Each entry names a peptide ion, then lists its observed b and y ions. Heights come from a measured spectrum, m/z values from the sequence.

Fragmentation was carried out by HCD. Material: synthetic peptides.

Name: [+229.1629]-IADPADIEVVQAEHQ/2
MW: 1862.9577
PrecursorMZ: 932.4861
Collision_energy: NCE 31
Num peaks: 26
147.076 5 y1
284.135 55 y2
343.254 16 b1
413.178 11 y3
414.291 11 b2
484.215 15 y4
529.318 100 b3
612.274 9 y5
626.371 1 b4
697.408 5 b5
711.342 8 y6
810.410 4 y7
812.435 27 b6
859.452 10 b14++
925.519 8 b7
939.453 2 y8
1052.537 6 y9
1054.562 20 b8
1153.630 17 b9
1167.564 1 y10
1252.699 12 b10
1335.654 13 y12
1380.757 6 b11
1451.794 4 b12
1521.718 1 y14
1580.837 7 b13

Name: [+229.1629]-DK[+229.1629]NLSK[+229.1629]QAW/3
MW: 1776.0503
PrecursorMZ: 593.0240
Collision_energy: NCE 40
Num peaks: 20
205.097 33 y1
276.134 11 y2
345.197 100 b1
351.731 21 b2++
404.193 4 y3
408.753 60 b3++
465.295 33 b4++
508.811 29 b5++
687.440 10 b6++
702.455 3 b2
716.937 38 y8++
751.469 6 b7++
761.451 15 y4
786.987 4 b8++
816.498 13 b3
848.483 26 y5
929.582 5 b4
961.567 7 y6
1016.614 7 b5
1075.610 7 y7

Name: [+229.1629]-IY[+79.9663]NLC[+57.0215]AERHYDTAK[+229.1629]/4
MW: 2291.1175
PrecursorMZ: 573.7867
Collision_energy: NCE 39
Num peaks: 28
274.684 1 y3++
343.254 34 b1
376.276 62 y1
447.313 53 y2
482.258 4 y6++
489.565 3 b9+++
493.912 4 y10+++
543.920 1 b10+++
548.361 64 y3
560.309 10 y7++
582.262 19 b11+++
586.284 23 b2
615.945 1 b12+++
624.830 15 y8++
660.349 57 y9++
663.387 32 y4
665.315 20 b8++
700.327 100 b3
733.844 18 b9++
740.364 43 y10++
796.906 4 y11++
813.411 24 b4
826.451 7 y5
853.928 1 y12++
872.889 4 b11++
963.510 4 y6
973.442 1 b5
1173.521 1 b7

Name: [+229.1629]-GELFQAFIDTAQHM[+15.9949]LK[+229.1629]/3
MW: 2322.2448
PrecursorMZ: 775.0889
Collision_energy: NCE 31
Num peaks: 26
376.276 71 y1
387.231 86 y4++
416.234 10 b2
486.779 33 y6++
489.360 76 y2
529.318 24 b3
537.302 90 y7++
594.816 24 y8++
636.395 52 y3
676.387 52 b4
724.892 10 y10++
760.411 10 y11++
773.454 81 y4
804.445 43 b5
844.436 76 b13++
875.482 100 b6
917.953 29 b14++
954.516 14 y14++
974.495 14 b15++
1022.551 86 b7
1135.635 43 b8
1188.624 10 y8
1250.662 81 b9
1351.710 10 b10
1422.747 29 b11
1550.805 57 b12

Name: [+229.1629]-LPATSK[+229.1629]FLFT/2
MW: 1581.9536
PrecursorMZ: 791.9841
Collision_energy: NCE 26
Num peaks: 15
267.134 2 y2
343.254 100 b1
440.307 2 b2
511.344 2 b3
528.845 6 b6++
602.379 14 b7++
612.392 2 b4
620.861 19 y9++
658.921 40 b8++
699.424 1 b5
732.455 58 b9++
884.544 1 y5
971.576 2 y6
1072.624 2 y7
1240.714 43 y9

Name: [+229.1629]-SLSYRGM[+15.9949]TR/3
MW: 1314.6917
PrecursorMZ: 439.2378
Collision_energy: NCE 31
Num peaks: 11
175.119 63 y1
276.167 19 y2
317.202 20 b1
418.745 25 b5++
430.286 50 b2
447.256 10 b6++
480.223 24 y4
517.318 100 b3
520.773 11 b7++
571.297 13 b8++
680.382 18 b4